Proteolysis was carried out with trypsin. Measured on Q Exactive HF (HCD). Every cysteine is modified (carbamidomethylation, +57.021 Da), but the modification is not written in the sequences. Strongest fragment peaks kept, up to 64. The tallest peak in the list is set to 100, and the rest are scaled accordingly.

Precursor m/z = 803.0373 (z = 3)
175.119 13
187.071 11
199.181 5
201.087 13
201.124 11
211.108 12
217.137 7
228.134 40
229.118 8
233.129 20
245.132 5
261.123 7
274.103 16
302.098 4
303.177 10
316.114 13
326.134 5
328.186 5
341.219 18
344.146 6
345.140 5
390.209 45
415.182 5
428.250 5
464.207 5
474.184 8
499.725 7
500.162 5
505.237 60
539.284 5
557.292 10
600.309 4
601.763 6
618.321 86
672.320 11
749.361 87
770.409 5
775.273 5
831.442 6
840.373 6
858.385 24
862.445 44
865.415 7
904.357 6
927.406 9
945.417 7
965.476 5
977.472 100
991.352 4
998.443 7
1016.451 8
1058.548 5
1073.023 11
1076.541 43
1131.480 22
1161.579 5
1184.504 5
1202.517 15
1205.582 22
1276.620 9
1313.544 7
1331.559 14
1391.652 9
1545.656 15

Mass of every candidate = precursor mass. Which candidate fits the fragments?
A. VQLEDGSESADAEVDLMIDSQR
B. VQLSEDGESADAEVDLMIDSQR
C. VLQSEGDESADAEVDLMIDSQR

B.

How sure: 0.99
Fragment annotation: 977.472 -> y8, 749.361 -> y6, 618.321 -> y5, 505.237 -> y4, 390.209 -> y3, 862.445 -> y7, 1076.541 -> y9, 228.134 -> b2, 858.385 -> b8, 1205.582 -> y10, 1131.480 -> b11, 341.219 -> b3, 274.103 -> internal-GES, 1202.517 -> b12, 1545.656 -> b15, 1331.559 -> b13, 201.087 -> internal-AE, 175.119 -> y1, 316.114 -> internal-DAE, 211.108 -> b2-NH3, 672.320 -> b6, 201.124 -> internal-LS, 187.071 -> internal-GE, 557.292 -> b5, 303.177 -> y2, 927.406 -> b9-H2O, 1276.620 -> y11, 1391.652 -> y12, 1016.451 -> b10, 229.118 -> internal-EV, 945.417 -> b9, 998.443 -> b10-H2O, 1313.544 -> b13-H2O, 217.137 -> internal-LM-CO, 344.146 -> internal-EVD, 840.373 -> b8-H2O, 1184.504 -> b12-H2O, 415.182 -> internal-DAEV, 428.250 -> b4, 328.186 -> internal-VDL, 539.284 -> b5-H2O, 326.134 -> internal-EVD-H2O, 345.140 -> internal-GESA, 245.132 -> internal-LM, 302.098 -> internal-EDG, 600.309 -> y5-H2O